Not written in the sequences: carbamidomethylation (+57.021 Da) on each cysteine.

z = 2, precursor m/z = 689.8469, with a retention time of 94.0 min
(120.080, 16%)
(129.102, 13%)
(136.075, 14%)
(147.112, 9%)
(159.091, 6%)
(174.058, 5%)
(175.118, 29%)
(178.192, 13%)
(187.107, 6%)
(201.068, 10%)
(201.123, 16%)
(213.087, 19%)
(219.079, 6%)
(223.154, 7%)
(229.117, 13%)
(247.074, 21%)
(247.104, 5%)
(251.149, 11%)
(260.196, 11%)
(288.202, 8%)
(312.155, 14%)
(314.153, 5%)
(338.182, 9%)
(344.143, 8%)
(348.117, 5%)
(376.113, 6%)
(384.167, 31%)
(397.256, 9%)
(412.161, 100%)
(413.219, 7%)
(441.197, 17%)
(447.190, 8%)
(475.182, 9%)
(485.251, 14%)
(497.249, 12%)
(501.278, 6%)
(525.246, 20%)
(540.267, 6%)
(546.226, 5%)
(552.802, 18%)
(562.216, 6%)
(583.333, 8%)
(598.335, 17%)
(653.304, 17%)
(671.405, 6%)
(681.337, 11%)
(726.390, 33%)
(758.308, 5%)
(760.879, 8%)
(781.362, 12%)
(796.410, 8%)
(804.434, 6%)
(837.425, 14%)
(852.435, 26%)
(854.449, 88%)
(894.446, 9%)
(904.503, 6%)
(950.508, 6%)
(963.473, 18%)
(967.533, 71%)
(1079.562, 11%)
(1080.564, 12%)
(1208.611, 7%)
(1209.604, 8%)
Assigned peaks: {"y1 +R": 175.118, "y2 +Y": 338.182, "y3 +F": 485.251, "y4 +L": 598.335, "y5 +Q": 726.390, "y6 +Q": 854.449, "y7 +L": 967.533, "y8++ +H": 552.802, "b3 +[Gln->pyro-Glu]-QYH": 412.161, "b4 +L": 525.246, "b5 +Q": 653.304, "b6 +Q": 781.362, "b7 +L": 894.446, "y6-NH3": 837.425, "y7-NH3": 950.508, "a3": 384.167, "a4": 497.249, "parent-NH3++": 681.337, "int. HL-CO": 223.154, "int. HL": 251.149, "imm F": 120.080, "imm Y": 136.075}
Peptide call: [Gln->pyro-Glu]-QYHLQQLFYR
Match confidence: 99%
Mass error: -2.7 ppm
Share of listed intensity explained: 58%
Backbone bonds with an ion: 8 of 9
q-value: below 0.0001
Organism: Homo sapiens
Neutral mass: 1377.679 Da

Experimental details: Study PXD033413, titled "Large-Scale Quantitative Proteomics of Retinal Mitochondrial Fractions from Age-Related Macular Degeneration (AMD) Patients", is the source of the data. The biological source of the sample is Homo sapiens. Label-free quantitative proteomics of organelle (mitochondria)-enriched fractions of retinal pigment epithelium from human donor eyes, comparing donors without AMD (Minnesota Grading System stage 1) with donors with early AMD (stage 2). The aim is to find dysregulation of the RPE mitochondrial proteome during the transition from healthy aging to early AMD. Experimental condition: material: retinal pigment epithelium, organelle-enriched fraction; clinical group: early AMD (Minnesota Grading System stage 2). Proteins were digested with trypsin. Spectrometer: Orbitrap Fusion Lumos.